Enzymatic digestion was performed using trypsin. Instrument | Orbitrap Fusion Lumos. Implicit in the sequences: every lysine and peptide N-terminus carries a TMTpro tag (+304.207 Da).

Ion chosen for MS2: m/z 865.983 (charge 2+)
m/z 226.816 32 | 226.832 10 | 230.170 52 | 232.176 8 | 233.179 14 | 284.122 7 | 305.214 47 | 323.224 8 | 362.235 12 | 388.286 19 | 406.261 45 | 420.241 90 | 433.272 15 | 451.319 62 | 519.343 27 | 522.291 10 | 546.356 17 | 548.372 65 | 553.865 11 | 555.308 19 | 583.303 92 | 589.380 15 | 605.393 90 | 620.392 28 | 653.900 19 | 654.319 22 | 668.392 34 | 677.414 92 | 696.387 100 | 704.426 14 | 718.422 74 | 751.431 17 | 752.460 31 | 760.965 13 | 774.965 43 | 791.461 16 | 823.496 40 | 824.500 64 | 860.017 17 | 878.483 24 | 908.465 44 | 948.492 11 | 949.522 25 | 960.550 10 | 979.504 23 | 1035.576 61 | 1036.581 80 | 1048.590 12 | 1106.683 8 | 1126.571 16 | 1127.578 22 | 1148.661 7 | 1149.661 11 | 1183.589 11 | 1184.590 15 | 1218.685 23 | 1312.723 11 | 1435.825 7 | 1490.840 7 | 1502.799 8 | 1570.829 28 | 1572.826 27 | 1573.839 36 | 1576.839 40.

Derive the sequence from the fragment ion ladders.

The precursor has m/z 865.983 and charge 2+, which gives a neutral mass of 1729.951 Da.

y ions: C-terminus first, starting mass water plus a proton (19.018):
y1 451.319: +432.301 = K(+304.21)
y2 548.372: +97.053 = P
y3 605.393: +57.021 = G
y4 752.460: +147.067 = F
y5 823.496: +71.036 = A
y7 1035.576: +212.080 = a gap that may be D + P (this step gives no order)
y8 1148.661: +113.085 = L/I
Final y -> MH+: 582.30 = a gap that may be D + Y, or F + M, or M + M(+15.99), after taking off the terminal +304.21 (this step gives no order)

b series (read from the N-terminus; start 1.007, a proton):
b1 420.241: +419.234 = D with the terminal +304.21
b2 583.303: +163.062 = Y
b3 696.387: +113.084 = L/I
b5 908.465: +212.078 = a gap that may be D + P (this step gives no order)
b6 979.504: +71.039 = A
b7 1126.571: +147.067 = F
b8 1183.589: +57.018 = G
Last b -> MH+ - H2O (whole peptide): 529.36 = a gap that may be K(+304.21) + P (this step gives no order)

Partial sequence: DYL[gap 212.078]AFGPK. Any L could be I.

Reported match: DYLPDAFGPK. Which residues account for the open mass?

212.078: PD, 212.080 by calculation
Total: 1729.954 Da calculated, 1729.951 Da from the precursor.

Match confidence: 0.99
Annotated peaks:
451.319: y1
548.372: y2
605.393: y3
752.460: y4
823.496: y5
1035.576: y7
1148.661: y8
420.241: b1
583.303: b2
696.387: b3
908.465: b5
979.504: b6
1126.571: b7
1183.589: b8
555.308: a2
668.392: a3
284.122: internal-PDA
305.214: cleaved tag
1127.578: b7+i
1184.590: b8+i
Apparently also in the isolation window: GAIQKAEEIVASNPEK, 3+, precursor 866.17. Ions: b2 433.272, b3 546.356, y3 677.414, y4 791.461, y5 878.483, y6 949.522, y7 1048.590